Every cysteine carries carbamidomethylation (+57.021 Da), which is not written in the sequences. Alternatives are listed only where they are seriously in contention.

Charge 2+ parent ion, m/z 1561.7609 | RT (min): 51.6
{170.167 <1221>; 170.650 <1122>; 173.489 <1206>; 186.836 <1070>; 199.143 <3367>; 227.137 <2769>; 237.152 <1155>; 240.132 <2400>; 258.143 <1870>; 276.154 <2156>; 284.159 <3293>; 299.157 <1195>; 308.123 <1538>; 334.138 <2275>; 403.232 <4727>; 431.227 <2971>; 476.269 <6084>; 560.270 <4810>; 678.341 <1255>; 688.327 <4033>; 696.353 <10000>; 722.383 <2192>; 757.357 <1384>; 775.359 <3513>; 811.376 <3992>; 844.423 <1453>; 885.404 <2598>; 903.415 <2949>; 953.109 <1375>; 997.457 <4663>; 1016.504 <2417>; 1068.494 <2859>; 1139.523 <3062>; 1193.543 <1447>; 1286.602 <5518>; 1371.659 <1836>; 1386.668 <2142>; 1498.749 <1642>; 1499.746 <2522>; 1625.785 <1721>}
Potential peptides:
1) [Delta:H(2)C(2)]-TVGFEQSQIVDASHVLVFAAWDGYSLEK, fairly confident
PTMs: an acetaldehyde adduct on the N-terminus
Mass error: -10.4 ppm
Explained intensity: 79%
Backbone bonds with an ion: 17 of 27
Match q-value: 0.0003
Source protein: Nitroreductase (Fjoh_4487, A5FBD8)
Taxon: Flavobacterium johnsoniae
Measured neutral mass: 3121.507 Da
Labelled peaks:
a2 199.143
b2 227.137
y2-H2O 258.143
y2 276.154
b3 284.159
int. GYS 308.123
int. GFE 334.138
a4 403.232
b4 431.227
y4 476.269
b5 560.270
y6-H2O 678.341
b6 688.327
y6 696.353
b7 775.359
y7 811.376
b8-H2O 885.404
b8 903.415
y8 997.457
b9 1016.504
y9 1068.494
y10 1139.523
y11 1286.602
y13 1498.749
y13 isotope 1499.746

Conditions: The sample originates from Flavobacterium johnsoniae UW101. Recorded for this sample: strain: UW101; material: soluble fraction; extract: SDS-PAGE gel bands, trypsin digest. Proteins were cut into peptides with trypsin. Data were collected on Orbitrap Fusion Lumos.